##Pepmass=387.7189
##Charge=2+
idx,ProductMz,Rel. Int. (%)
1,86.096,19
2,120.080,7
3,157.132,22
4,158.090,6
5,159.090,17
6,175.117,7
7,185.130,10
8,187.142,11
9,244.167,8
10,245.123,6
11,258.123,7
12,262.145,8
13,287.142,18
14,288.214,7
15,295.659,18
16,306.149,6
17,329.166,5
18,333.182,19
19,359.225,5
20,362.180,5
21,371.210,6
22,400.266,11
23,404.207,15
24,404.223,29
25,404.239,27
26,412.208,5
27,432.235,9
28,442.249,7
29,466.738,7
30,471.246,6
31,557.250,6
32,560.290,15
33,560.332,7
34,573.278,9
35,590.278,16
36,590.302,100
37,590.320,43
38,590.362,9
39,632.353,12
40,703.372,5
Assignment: ALWAASR
Chance of being right: 0.90
Modified residues: none
Molecular formula: C35H55N11O9
Error: +6.2 ppm
Share of listed intensity explained: 54%
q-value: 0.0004
Protein match: Importin-9 (IPO9, Q96P70)
Taxon: Homo sapiens
Residues the ladder does not order: A1-L2, A5-S6
Marked peaks: 590.302 -> y5, 404.223 -> y4, 157.132 -> a2, 333.182 -> y3, 86.096 -> immonium L/I, 287.142 -> y5-NH3++, 295.659 -> y5++, 159.090 -> immonium W, 185.130 -> b2, 573.278 -> y5-NH3, 258.123 -> internal WA, 175.117 -> y1, 442.249 -> b4, 371.210 -> b3, 245.123 -> y2-NH3, 158.090 -> y1-NH3

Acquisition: Source organism: Homo sapiens. Experimental condition: strain: 201B7 induced pluripotent stem cell line (passage 32); material: cell lysate tryptic digest. Proteins were cut into peptides with trypsin. Spectra from TripleTOF 5600.